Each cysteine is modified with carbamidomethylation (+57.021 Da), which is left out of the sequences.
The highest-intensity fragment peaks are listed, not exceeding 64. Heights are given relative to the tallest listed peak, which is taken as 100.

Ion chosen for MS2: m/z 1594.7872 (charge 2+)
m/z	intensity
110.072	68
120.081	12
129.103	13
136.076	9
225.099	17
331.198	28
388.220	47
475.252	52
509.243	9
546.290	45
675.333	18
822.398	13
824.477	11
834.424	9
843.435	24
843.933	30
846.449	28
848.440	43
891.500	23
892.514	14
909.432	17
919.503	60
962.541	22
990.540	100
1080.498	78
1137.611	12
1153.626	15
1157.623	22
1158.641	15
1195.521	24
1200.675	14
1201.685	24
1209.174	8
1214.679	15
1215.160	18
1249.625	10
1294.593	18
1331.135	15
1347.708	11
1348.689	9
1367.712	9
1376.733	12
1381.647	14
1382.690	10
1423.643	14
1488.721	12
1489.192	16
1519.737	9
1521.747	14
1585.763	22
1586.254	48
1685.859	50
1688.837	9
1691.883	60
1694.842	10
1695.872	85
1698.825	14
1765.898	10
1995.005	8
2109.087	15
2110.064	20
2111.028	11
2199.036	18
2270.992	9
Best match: LVSQTGPVHAPIFTMSVEVDGNSFEASGPSK (confidence 99%)
Share of listed intensity explained: 45%; Bonds covered: 15 of 30; From protein: Interleukin enhancer-binding factor 3 (ILF3, Q12906); Protein positions: 420-450; Measured neutral mass: 3187.560 Da; Residues whose order the peaks leave open: L1-V2, S3-H9, P11-I12, F13-V17, G21-N22, P29-K31
Labelled peaks:
331.198 y_3
388.220 y_4
475.252 y_5
546.290 y_6
675.333 y_7
822.398 y_8
909.432 y_9
1080.498 y_11
1195.521 y_12
1294.593 y_13
1423.643 y_14
2199.036 y_21
1488.721 y_29²⁺
919.503 b_9
990.540 b_10
1200.675 b_12
2109.087 b_20
129.103 y_1-H2O
962.541 a_10
110.072 Imm-H
120.081 Imm-F

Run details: The sample comes from Homo sapiens. Recorded for this sample: material: cultured cells; method: SILAC triplex (light, medium, heavy), Q Exactive HCD DDA; mixed cell types: embryonic stem cells, embryonic stem cell-derived MSC, bone marrow-derived MSC; extract: nuclear protein fraction; fraction: 3. Enzyme: trypsin. Note that fragmentation was by HCD.